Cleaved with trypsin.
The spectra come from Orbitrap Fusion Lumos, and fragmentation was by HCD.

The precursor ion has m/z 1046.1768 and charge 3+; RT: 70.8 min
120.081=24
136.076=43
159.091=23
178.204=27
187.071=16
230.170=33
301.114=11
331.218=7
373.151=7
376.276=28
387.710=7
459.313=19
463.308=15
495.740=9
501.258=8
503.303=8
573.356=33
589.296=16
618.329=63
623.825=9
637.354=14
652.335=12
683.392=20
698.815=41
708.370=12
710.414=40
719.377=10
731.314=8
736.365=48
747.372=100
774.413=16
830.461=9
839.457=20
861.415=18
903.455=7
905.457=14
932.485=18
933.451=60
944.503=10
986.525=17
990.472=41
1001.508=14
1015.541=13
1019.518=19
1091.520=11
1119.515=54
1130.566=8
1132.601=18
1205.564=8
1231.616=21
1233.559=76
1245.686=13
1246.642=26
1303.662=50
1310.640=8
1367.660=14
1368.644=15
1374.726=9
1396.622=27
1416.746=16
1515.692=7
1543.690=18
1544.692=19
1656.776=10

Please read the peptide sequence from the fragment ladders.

For the precursor at m/z 1046.1768 in charge state 3+, the neutral mass is 3135.509 Da.

Stepping through the y ions from the C-terminus, beginning from water plus a proton (19.018):
y1 376.276: +357.258 = K(+229.16)
y3 637.354: +261.078 = perhaps C(+57.02) + T, or M(+15.99) + N (order unknown)
y4 774.413: +137.059 = H
y5 903.455: +129.042 = E
y 1310.640: +407.185 = residues not identified by this step
y 1367.660: +57.020 = G
From the last y ion up to MH+: 1768.86 = residues not identified by this step

b ladder, read from the N-terminal end, beginning with a proton (1.007):
b1 331.218: +330.211 = T with the terminal +229.16
b3 503.303: +172.085 = perhaps A + T (order unknown)
b4 618.329: +115.026 = D
b5 747.372: +129.043 = E
b6 933.451: +186.079 = W
b7 990.472: +57.021 = G
b8 1119.515: +129.043 = E
b9 1233.559: +114.044 = N
b10 1396.622: +163.063 = Y
b11 1543.690: +147.068 = F
b12 1656.776: +113.086 = L/I

Across the two ladders, b 1656.776 to the complement of y 1367.660: 113.09 = L/I

From these steps alone: [TMT6plex]-T(172.085 Da)DEWGENYFLLG(407.185 Da)EH(261.078 Da)K[TMT6plex]. L = Leu or Ile.

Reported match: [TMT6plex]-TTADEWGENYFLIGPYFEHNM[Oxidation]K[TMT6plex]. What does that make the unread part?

172.085 Da is TA, whose residues add up to 172.085.
407.185 Da is PYF, whose residues add up to 407.185.
261.078 Da is NM[Oxidation], whose residues add up to 261.078.
Whole peptide: calculated 3135.505 Da, measured 3135.509.

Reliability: confident, 99%
Marked peaks:
120.08,immonium F
136.08,immonium Y
159.09,immonium W
187.07,int. AD
230.17,intact tag
301.11,int. GEN
331.22,b1
373.15,int. EWG
376.28,y1
387.71,y4++
459.31,y2-CH4SO
503.30,b3
573.36,y3-CH4SO
618.33,b4
637.35,y3
710.41,y4-CH4SO
719.38,a5
747.37,b5
774.41,y4
839.46,y5-CH4SO
903.46,y5
905.46,a6
933.45,b6
986.53,y6-CH4SO
990.47,b7
1091.52,a8
1119.52,b8
1205.56,a9
1233.56,b9
1246.64,y8-CH4SO
1303.66,y9-CH4SO
1310.64,y8
1367.66,y9
1396.62,b10
1416.75,y10-CH4SO
1515.69,a11
1543.69,b11
1544.69,b11 isotope
1656.78,b12